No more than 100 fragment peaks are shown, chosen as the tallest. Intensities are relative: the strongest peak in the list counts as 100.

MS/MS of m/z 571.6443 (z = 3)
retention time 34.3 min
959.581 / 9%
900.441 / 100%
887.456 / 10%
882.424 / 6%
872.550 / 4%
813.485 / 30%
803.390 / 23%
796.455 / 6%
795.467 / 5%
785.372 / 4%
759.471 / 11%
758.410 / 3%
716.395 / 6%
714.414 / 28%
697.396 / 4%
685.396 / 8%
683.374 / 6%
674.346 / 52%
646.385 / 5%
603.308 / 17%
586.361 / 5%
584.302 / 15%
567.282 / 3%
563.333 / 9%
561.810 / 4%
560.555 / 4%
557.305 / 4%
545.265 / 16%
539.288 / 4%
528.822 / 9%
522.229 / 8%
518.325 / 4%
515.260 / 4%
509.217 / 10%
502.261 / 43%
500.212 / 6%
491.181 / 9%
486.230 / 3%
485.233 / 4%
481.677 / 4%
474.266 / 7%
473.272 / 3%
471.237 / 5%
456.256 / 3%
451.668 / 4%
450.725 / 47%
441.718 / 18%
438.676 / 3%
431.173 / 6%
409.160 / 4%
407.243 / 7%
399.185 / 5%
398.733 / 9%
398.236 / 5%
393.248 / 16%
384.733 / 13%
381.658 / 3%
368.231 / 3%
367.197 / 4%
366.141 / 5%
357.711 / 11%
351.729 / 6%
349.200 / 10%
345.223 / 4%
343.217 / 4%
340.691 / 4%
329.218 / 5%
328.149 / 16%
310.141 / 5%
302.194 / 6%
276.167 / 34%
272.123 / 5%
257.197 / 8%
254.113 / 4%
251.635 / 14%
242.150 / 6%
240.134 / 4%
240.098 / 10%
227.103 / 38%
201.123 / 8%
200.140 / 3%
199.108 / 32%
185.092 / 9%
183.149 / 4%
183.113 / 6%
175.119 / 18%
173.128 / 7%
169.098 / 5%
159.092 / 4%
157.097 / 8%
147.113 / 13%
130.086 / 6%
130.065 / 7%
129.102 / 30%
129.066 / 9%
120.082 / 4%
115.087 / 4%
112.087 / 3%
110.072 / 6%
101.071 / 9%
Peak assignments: 175.119 -> y1 +R, 276.167 -> y2 +T, 502.261 -> y4 +PE, 251.635 -> y4 2+, 674.346 -> y6 +TA, 803.390 -> y7 +E, 900.441 -> y8 +P, 450.725 -> y8 2+, 257.197 -> b2 +KK, 129.102 -> b2 2+, 473.272 -> b4 +TD, 586.361 -> b5 +L, 714.414 -> b6 +Q, 357.711 -> b6 2+, 813.485 -> b7 +V, 407.243 -> b7 2+, 485.233 -> y4-NH3, 785.372 -> y7-H2O, 882.424 -> y8-H2O, 441.718 -> y8-H2O 2+, 349.200 -> b6-NH3 2+, 795.467 -> b7-H2O, 796.455 -> b7-NH3, 398.236 -> b7-H2O 2+, 398.733 -> b7-NH3 2+, 561.810 -> b10-H2O 2+, 169.098 -> internal AP, 199.108 -> internal PE-CO, 227.103 -> internal PE, 242.150 -> internal LQ, 310.141 -> internal PET-H2O, 328.149 -> internal PET, 399.185 -> internal PETA, 101.071 -> imm Q, 112.087 -> imm R-NH3
Candidate sequences: {"KKTDLQVPETAPETR": 0.98}
Modifications: none | Chemical formula: C73H125N21O26 | Error: +0.4 ppm | Explained intensity: 60% | Cleavages seen: 10 of 14 | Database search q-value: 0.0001 | From protein: Telomere-associated protein RIF1 (Rif1, Q6PR54) | Protein positions: 1737-1751 | Species: Mus musculus | Order not fixed by the main ion series: T3-D4, T10-A11, P12-E13

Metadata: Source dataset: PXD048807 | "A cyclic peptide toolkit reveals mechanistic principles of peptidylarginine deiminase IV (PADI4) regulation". In terms of species, the sample is from Mus musculus. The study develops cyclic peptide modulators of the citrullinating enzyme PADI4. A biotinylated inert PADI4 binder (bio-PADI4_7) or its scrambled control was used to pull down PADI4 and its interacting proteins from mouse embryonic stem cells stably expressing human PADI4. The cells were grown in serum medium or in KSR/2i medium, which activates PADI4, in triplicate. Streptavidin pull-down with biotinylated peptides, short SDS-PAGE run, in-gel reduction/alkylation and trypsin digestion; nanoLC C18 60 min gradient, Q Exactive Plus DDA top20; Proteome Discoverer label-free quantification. The sample: strain: E14 mouse embryonic stem cells; material: cell lysate; genotype: stable expression of human PADI4; extract: cyclic peptide pull-down. Protein cleavage by trypsin. MS2 fragmentation method: HCD.